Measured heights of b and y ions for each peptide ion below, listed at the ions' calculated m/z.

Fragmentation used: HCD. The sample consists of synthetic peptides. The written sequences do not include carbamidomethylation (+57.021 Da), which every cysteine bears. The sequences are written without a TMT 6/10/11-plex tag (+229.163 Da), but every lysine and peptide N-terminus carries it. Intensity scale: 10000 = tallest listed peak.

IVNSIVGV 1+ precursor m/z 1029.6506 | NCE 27
343.254|2000 "b1",
442.323|2700 "b2",
556.366|2000 "b3",
643.398|3201 "b4",
687.404|200 "y7",
756.482|8999 "b5",
855.550|10000 "b6",
912.572|2400 "b7"

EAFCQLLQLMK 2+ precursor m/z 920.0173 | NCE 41
359.213|7402 "b1",
376.276|10000 "y1",
430.250|5498 "b2",
507.316|4199 "y2",
577.318|4099 "b3",
620.400|3999 "y3",
737.349|4099 "b4",
748.459|2900 "y4",
861.543|2000 "y5",
865.408|8501 "b5",
974.627|900 "y6",
978.492|5498 "b6",
1091.576|2700 "b7",
1219.634|2100 "b8"

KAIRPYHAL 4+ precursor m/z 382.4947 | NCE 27
132.102|1100 "y1",
203.139|700 "y2",
309.888|300 "b4+++",
329.736|300 "b2++",
386.278|200 "b3++",
396.594|1100 "b6+++",
442.280|10000 "b7+++",
465.959|2700 "b8+++",
594.387|600 "b6++",
662.916|300 "b7++"

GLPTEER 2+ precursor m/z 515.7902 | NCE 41
175.119|10000 "y1",
287.192|4900 "b1",
304.162|4199 "y2",
400.276|9600 "b2",
433.204|300 "y3",
497.328|200 "b3",
534.252|200 "y4",
598.376|2200 "b4",
631.305|3401 "y5",
727.419|3101 "b5",
744.389|700 "y6",
856.461|2000 "b6"

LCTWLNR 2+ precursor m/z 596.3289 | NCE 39
175.119|10000 "y1",
289.162|1200 "y2",
343.254|3799 "b1",
402.246|1100 "y3",
503.285|3799 "b2",
588.325|3301 "y4",
604.333|8599 "b3",
689.373|1600 "y5",
790.412|7100 "b4",
849.404|4199 "y6",
903.496|3101 "b5",
1017.539|2700 "b6"

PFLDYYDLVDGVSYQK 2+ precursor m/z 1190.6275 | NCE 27
376.276|3101 "y1",
474.291|1700 "b2",
504.334|1801 "y2",
587.375|2200 "b3",
667.398|1400 "y3",
702.402|9102 "b4",
754.430|3701 "y4",
865.466|1801 "b5",
910.520|10000 "y6",
1025.547|3000 "y7",
1028.529|1600 "b6",
1124.615|1100 "y8",
1143.556|3999 "b7",
1237.699|2400 "y9",
1256.640|800 "b8",
1352.726|700 "y10",
1355.708|800 "b9",
1470.735|2200 "b10",
1515.789|500 "y11",
1678.853|800 "y12"